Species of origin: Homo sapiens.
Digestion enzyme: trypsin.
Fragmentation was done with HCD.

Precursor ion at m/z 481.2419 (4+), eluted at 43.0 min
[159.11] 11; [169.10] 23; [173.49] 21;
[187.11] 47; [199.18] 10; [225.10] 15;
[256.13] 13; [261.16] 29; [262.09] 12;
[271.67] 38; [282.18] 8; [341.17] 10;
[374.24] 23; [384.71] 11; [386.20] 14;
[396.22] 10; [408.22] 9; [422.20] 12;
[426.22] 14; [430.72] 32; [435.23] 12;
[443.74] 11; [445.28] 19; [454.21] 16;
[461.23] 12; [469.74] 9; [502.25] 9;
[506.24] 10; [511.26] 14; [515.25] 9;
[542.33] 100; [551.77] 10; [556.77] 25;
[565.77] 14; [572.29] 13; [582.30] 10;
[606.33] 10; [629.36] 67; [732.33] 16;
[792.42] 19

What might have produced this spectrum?
HSGTAKSVTC[+57.0215]TYSPALNK (99%)

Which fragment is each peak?
261.16 -> y2, 374.24 -> y3, 445.28 -> y4, 542.33 -> y5, 271.67 -> y5 2+, 629.36 -> y6, 792.42 -> y7, 225.10 -> b2, 454.21 -> b5, 582.30 -> b6, 384.71 -> b8 2+, 435.23 -> b9 2+, 515.25 -> b10 2+, 565.77 -> b11 2+, 426.22 -> b9-H2O 2+, 506.24 -> b10-H2O 2+, 556.77 -> b11-H2O 2+, 159.11 -> int SV-CO, 169.10 -> int PA, 187.11 -> int SV, 256.13 -> int SPA, 262.09 -> int TC[+57.0215], 282.18 -> int PAL, 396.22 -> int PALN

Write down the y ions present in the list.
y2, y3, y4, y5, y6 and y7.